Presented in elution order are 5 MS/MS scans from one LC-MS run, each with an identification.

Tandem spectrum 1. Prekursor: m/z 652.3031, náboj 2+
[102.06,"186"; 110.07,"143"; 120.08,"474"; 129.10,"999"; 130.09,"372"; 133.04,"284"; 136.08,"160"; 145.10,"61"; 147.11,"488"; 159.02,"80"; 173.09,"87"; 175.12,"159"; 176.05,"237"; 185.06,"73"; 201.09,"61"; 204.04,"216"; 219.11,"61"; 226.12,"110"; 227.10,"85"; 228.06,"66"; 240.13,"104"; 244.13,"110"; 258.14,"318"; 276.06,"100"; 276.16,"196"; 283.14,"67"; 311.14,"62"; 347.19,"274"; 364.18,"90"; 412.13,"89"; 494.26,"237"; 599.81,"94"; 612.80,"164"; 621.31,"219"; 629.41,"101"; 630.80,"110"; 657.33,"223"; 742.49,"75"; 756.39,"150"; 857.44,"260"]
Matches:
1) (+43.01)-C(+57.02)DKTVYFAEK | near certain
Monoisotopic mass: 1302.5914 Da
Neutral mass: 1302.592 Da
Residues the ladder does not order: D2-K3
Peak identities:
147.11: y1+
276.16: y2+
347.19: y3+
494.26: y4+
657.33: y5+
756.39: y6+
857.44: y7+
204.04: b1+
129.10: y1-H2O+
130.09: y1-NH3+
258.14: y2-H2O+
176.05: a1+
173.09: int. AE-CO
201.09: int. AE
219.11: int. FA
244.13: int. DK
283.14: int. YF-CO
311.14: int. YF
364.18: int. TVY
102.06: Imm-E
120.08: Imm-F
133.04: Imm-C(cam)
136.08: Imm-Y

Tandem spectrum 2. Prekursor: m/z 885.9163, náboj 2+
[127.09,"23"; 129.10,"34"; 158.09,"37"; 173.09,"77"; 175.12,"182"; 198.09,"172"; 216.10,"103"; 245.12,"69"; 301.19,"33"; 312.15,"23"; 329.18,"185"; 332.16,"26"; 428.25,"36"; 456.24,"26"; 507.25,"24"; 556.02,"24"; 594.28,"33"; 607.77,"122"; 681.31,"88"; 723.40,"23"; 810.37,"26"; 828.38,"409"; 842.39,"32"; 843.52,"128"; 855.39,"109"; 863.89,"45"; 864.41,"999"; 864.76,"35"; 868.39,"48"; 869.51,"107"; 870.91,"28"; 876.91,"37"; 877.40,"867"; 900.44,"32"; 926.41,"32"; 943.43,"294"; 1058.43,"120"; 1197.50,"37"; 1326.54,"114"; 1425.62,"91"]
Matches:
1) (+43.01)-TALVERDDFSSGTSSR | near certain
Monoisotopic mass: 1769.8180 Da
Neutral mass: 1769.818 Da
Residues the ladder does not order: T1-A2, G12-S15
Peak identities:
175.12: y1+
507.25: y5+
594.28: y6+
681.31: y7+
828.38: y8+
1058.43: y10+
607.77: y11++
216.10: b2+
329.18: b3+
428.25: b4+
943.43: b8+
158.09: y1-NH3+
245.12: y2-NH3+
332.16: y3-NH3+
810.37: y8-H2O+
1197.50: y11-NH3+
1326.54: y12-NH3+
1425.62: y13-NH3+
198.09: b2-H2O+
926.41: b8-NH3+
301.19: a3+
876.91: precursor-H2O++
877.40: precursor-NH3++

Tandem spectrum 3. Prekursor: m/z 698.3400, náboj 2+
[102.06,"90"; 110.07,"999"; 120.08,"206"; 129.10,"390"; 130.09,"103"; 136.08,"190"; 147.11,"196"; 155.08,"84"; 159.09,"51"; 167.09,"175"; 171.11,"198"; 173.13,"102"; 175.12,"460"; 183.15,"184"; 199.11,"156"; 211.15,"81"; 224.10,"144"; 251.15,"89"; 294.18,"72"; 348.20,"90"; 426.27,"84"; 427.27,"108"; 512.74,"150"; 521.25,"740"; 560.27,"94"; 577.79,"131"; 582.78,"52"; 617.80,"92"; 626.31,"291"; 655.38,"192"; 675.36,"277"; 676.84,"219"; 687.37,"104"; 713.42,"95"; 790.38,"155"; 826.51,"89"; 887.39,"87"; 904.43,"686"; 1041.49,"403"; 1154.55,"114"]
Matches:
1) (+43.01)-TPLHNDNSWIR | near certain
Monoisotopic mass: 1394.6691 Da
Neutral mass: 1394.665 Da
Residues the ladder does not order: N7-I10
Peak identities:
175.12: y1+
675.36: y5+
790.38: y6+
904.43: y7+
1041.49: y8+
521.25: y8++
1154.55: y9+
577.79: y9++
626.31: y10++
887.39: y7-NH3+
512.74: y8-NH3++
617.80: y10-NH3++
224.10: b2-H2O+
183.15: int. PL-CO
211.15: int. PL
251.15: int. LH
348.20: int. PLH
110.07: Imm-H
159.09: Imm-W

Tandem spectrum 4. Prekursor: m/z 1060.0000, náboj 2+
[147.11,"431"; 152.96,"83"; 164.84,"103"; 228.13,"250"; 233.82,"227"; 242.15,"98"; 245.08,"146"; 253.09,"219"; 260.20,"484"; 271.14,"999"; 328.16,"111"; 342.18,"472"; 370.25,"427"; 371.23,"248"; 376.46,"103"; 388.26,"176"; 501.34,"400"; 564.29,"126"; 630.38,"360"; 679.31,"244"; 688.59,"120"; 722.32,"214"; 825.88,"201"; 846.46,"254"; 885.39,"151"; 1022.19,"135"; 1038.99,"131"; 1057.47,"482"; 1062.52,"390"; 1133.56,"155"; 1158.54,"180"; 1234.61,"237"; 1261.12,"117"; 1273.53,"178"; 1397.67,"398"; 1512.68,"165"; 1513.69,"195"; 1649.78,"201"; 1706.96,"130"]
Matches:
1) (+43.01)-VQAQHDYTATDTDELQLK | near certain
Monoisotopic mass: 2117.9865 Da
Neutral mass: 2117.985 Da
Residues the ladder does not order: V1-Q2, T12-D13
Peak identities:
147.11: y1+
260.20: y2+
388.26: y3+
501.34: y4+
630.38: y5+
846.46: y7+
1062.52: y9+
1133.56: y10+
1234.61: y11+
1397.67: y12+
1512.68: y13+
1649.78: y14+
271.14: b2+
342.18: b3+
722.32: b6+
885.39: b7+
1057.47: b9+
1158.54: b10+
1273.53: b11+
370.25: y3-H2O+
371.23: y3-NH3+
242.15: int. LQ
245.08: int. DE
253.09: int. HD
328.16: int. QAQ
1513.69: y13+ 13C

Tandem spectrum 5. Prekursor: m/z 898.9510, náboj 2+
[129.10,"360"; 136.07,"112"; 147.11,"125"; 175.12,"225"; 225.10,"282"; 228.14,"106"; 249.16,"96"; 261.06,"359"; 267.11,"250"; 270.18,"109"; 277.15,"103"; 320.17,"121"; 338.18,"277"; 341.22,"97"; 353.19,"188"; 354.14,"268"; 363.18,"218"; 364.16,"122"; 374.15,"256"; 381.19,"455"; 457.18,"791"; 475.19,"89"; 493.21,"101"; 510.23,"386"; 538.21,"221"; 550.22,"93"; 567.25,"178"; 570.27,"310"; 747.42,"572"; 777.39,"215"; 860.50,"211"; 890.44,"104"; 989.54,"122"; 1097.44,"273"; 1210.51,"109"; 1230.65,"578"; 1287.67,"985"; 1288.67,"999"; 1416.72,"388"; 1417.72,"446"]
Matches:
1) (+43.01)-LSHEGPGSELPAGALYR | near certain
Monoisotopic mass: 1795.8853 Da
Neutral mass: 1795.887 Da
Residues the ladder does not order: L1-S2, P6-S8, P11-L15
Peak identities:
175.12: y1+
338.18: y2+
747.42: y7+
860.50: y8+
989.54: y9+
1230.65: y12+
1287.67: y13+
1416.72: y14+
777.39: y15++
381.19: b3+
510.23: b4+
567.25: b5+
320.17: y2-H2O+
363.18: b3-H2O+
129.10: a1+
353.19: a3+
890.44: precursor-NH3++
225.10: int. SH
249.16: int. LY-CO
267.11: int. HE
277.15: int. LY
354.14: int. SHE
136.07: Imm-Y
1288.67: y13+ 13C
1417.72: y14+ 13C

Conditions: Material from Homo sapiens was analysed. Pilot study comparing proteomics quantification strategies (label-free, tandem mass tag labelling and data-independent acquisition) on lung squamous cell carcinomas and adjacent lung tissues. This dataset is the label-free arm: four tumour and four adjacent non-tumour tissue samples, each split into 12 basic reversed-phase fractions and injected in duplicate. Sample conditions: material: lung tissue; clinical group: adjacent non-tumor lung; method: label-free LC-MS/MS, Q Exactive, basic reversed-phase fractionation; fraction: bRPLC fraction 03. The protease used was trypsin. Dissociation method: HCD.